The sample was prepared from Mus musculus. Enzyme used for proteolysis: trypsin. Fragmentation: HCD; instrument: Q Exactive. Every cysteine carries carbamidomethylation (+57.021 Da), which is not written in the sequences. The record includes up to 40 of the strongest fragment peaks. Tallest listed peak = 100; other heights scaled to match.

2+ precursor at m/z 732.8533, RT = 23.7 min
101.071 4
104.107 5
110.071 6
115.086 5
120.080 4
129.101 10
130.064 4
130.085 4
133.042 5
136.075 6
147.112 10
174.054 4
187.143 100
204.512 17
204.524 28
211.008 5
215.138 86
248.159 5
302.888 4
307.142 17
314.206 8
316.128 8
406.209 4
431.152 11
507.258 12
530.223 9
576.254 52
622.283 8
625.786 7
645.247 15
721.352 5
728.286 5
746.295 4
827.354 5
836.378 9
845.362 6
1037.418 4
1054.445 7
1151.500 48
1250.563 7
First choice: TIVPW(diox)DVDTVCK, fairly high
Modifications: dioxidation on W5; Molecular formula: C64H101N15O22S; Theoretical neutral mass: 1463.6966 Da; Precursor mass error: -3.1 ppm; Intensity explained: 80%; Cleavages seen: 10 of 11; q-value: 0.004; Species: Mus musculus; Neutral mass: 1463.692 Da; Stretches of unproven order: T1-I2
Assignments:
y1 147.112
y2 307.142
y3 406.209
y4 507.258
y5 622.283
y6 721.352
y7 836.378
y8 1054.445
y9 1151.500
y9++ 576.254
y10 1250.563
y10++ 625.786
b2 215.138
b3 314.206
y1-H2O 129.101
y1-NH3 130.085
y8-NH3 1037.418
a2 187.143
internal-PW(diox) 316.128
internal-PW(diox)D 431.152
internal-VPW(diox)D 530.223
internal-PW(diox)DVD 645.247
internal-PW(diox)DVDT 746.295
immonium C(cam) 133.042